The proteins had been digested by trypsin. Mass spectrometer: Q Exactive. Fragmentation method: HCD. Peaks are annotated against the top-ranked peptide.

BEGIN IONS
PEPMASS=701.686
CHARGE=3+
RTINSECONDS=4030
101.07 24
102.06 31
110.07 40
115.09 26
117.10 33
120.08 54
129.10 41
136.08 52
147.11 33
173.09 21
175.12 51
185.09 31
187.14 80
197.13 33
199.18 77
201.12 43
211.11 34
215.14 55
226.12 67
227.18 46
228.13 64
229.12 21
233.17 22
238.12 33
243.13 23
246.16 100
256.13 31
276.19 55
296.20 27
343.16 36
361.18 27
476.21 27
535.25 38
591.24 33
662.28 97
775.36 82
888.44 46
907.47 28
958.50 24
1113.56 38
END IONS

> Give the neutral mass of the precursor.
2102.036 Da. Working: subtract the proton mass 1.00728 from the m/z, then multiply by 3.

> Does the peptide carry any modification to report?
Yes. Modification list: a diglycine remnant of ubiquitin on K5.

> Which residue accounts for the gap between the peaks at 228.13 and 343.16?
Observed difference: 115.03. Matching residue: aspartate (D). Residue mass: 115.03.

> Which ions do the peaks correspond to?
175.12 [y1+], 246.16 [y2+], 361.18 [y3+], 476.21 [y4+], 591.24 [y5+], 662.28 [y6+], 775.36 [y7+], 888.44 [y8+], 1113.56 [y10+], 228.13 [b2+], 343.16 [b3+], 211.11 [b2-NH3+], 535.25 [int K(gg)YE], 101.07 [immonium Q], 102.06 [immonium E], 136.08 [immonium Y]

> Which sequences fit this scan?
1. VQDIK(gg)YEPQLLADDDAR 99%